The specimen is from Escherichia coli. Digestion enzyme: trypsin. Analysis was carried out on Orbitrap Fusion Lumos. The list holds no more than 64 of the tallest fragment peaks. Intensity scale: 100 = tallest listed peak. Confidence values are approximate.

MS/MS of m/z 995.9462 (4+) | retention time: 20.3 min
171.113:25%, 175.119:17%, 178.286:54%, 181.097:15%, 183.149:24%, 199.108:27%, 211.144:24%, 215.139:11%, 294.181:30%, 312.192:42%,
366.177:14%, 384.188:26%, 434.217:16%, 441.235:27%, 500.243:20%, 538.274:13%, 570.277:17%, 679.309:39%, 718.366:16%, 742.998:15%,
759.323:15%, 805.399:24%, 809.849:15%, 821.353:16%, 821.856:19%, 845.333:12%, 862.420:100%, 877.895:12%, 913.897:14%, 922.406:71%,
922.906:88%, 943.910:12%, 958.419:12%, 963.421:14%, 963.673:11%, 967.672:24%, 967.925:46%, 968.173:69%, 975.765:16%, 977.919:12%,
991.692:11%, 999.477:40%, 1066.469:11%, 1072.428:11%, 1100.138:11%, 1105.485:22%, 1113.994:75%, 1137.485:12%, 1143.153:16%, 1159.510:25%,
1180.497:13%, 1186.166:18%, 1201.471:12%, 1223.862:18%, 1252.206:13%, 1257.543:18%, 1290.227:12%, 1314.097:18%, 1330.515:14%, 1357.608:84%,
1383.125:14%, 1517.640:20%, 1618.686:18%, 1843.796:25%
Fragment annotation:
ion	m/z
int(PT-CO)	171.113
y1	175.119
int(PT-H2O)	181.097
a2	183.149
int(PT)	199.108
b2	211.144
int(TL)	215.139
b3-H2O	294.181
b3	312.192
int(PGTQ)	384.188
y3	434.217
int(PTLE)	441.235
y9^2	500.243
int(PTLEE)	570.277
y12^2	679.309
y6	718.366
y20^3	742.998
y13^2	759.323
y7	805.399
y14^2	809.849
y8	862.420
b16^2	877.895
y16-NH3^2	913.897
y16^2	922.406
y16^2 isotope	922.906
b8	958.419
y35^4	967.672
y35^4 isotope	967.925
y35^4 2nd isotope	968.173
y17-NH3^2	977.919
precursor-NH3^4	991.692
y9	999.477
y30^3	1100.138
y20-NH3^2	1105.485
y20^2	1113.994
y31^3	1143.153
y10	1159.510
y32^3	1186.166
y33^3	1223.862
y34^3	1257.543
y25^2	1314.097
y12	1357.608
y13	1517.640
y14	1618.686
y16	1843.796
Likeliest peptide: IPTLEEC[Carbamidomethyl]DVC[Carbamidomethyl]HGSGAKPGTQPQTC[Carbamidomethyl]PTC[Carbamidomethyl]HGSGQVQMR
Estimated confidence: high, 99%
Modifications: carbamidomethylation on C7, carbamidomethylation on C10, carbamidomethylation on C24 and carbamidomethylation on C27 | Molecular formula: C160H258N52O57S5 | Share of listed intensity explained: 82% | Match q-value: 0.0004 | Protein match: Chaperone protein DnaJ (dnaJ, Q8XA65) | Measured neutral mass: 3979.756 Da | Residues the ladder does not order: C7-D8, V9-H11, G12-K16, P17-Q20, P21-Q22, P25-T26, G31-V33, Q34-M35